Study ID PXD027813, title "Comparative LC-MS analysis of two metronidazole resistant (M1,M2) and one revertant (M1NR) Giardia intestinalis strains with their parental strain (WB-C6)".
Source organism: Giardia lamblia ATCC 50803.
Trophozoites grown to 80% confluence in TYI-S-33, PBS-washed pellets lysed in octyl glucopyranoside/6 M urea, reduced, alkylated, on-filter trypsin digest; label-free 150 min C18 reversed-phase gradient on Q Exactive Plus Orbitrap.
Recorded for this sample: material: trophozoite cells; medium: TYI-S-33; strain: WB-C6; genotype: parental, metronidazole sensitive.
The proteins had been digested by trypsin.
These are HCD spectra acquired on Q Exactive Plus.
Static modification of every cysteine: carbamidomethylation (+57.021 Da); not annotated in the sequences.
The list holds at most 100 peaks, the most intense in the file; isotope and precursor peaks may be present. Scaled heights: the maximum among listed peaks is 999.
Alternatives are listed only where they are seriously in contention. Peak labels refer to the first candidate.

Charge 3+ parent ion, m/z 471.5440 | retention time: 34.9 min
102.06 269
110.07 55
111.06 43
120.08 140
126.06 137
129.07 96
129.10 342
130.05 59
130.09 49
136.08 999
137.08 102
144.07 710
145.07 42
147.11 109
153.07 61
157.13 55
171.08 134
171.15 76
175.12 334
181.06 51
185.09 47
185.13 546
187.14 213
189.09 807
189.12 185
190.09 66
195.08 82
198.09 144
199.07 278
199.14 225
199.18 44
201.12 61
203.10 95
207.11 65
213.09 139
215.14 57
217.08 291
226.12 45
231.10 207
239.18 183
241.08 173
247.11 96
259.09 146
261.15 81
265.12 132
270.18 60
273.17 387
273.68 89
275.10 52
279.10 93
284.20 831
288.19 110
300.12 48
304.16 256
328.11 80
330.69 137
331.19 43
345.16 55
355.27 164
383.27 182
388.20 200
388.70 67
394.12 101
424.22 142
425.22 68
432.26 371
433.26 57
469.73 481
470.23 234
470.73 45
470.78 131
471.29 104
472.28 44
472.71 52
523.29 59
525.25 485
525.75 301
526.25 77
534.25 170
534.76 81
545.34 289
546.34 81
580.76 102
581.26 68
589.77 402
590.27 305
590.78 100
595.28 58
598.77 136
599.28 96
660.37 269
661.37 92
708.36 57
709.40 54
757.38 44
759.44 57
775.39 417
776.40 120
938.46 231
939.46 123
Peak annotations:
m/z 175.12: y1
m/z 304.16: y2
m/z 432.26: y3
m/z 545.34: y4
m/z 273.17: y4++
m/z 660.37: y5
m/z 330.69: y5++
m/z 775.39: y6
m/z 388.20: y6++
m/z 938.46: y7
m/z 469.73: y7++
m/z 534.25: y8++
m/z 598.77: y9++
m/z 217.08: b2
m/z 757.38: y6-H2O
m/z 525.25: y8-H2O++
m/z 589.77: y9-H2O++
m/z 199.07: b2-H2O
m/z 328.11: b3-H2O
m/z 189.09: a2
m/z 203.10: internal-TE-CO
m/z 213.09: internal-TE-H2O
m/z 231.10: internal-TE
m/z 241.08: internal-EE-H2O
m/z 259.09: internal-EE
m/z 279.10: internal-YD
m/z 394.12: internal-YDD
m/z 102.06: imm(E)
m/z 136.08: imm(Y)
m/z 137.08: imm(Y) M+1
m/z 190.09: a2 M+1
m/z 273.68: y4++ M+1
m/z 331.19: y5++ M+1
m/z 388.70: y6++ M+1
m/z 433.26: y3 M+1
m/z 470.23: y7++ M+1
m/z 525.75: y8-H2O++ M+1
m/z 526.25: y8-H2O++ M+2
m/z 534.76: y8++ M+1
m/z 546.34: y4 M+1
m/z 590.27: y9-H2O++ M+1
m/z 590.78: y9-H2O++ M+2
m/z 599.28: y9++ M+1
m/z 661.37: y5 M+1
m/z 776.40: y6 M+1
m/z 939.46: y7 M+1
Potential peptides:
1. DTEEYDDLKER | 99%
PTMs: none
Molecular formula: C58H89N15O26
Calculated mass: 1411.6103 Da
Precursor mass error: -0.1 ppm
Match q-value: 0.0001
Order taken from the database: D1-T2